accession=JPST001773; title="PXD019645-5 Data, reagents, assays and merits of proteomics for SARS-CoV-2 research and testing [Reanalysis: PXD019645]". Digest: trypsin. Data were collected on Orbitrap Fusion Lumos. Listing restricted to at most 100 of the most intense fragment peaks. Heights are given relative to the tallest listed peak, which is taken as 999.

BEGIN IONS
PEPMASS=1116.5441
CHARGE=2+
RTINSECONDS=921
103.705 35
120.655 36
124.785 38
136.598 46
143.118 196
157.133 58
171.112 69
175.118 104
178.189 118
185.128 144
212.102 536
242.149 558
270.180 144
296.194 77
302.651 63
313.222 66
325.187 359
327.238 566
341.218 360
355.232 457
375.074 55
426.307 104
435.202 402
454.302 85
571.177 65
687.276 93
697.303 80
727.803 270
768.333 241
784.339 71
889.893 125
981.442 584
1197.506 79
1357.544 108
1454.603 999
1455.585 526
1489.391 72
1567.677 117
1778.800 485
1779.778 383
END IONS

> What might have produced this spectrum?
ALGIVPNLPC(cam)TDNVAFDMER, 0.99

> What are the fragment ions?
143.118 internal-LG-CO | 157.133 a2 | 171.112 internal-LG | 175.118 y1 | 185.128 b2 | 212.102 internal-PN | 242.149 b3 | 270.180 internal-GIV | 325.187 internal-PNL | 327.238 a4 | 355.232 b4 | 426.307 a5 | 435.202 y3 | 454.302 b5 | 687.276 internal-PC(cam)TDNV | 697.303 y5 | 727.803 y12^2 | 768.333 y6 | 784.339 y13^2 | 889.893 y15^2 | 981.442 y8 | 1197.506 y10 | 1357.544 y11 | 1454.603 y12 | 1567.677 y13 | 1778.800 y15

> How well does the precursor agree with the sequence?
The theoretical value, m/z 1116.5430, yields a relative error of +1.0 ppm.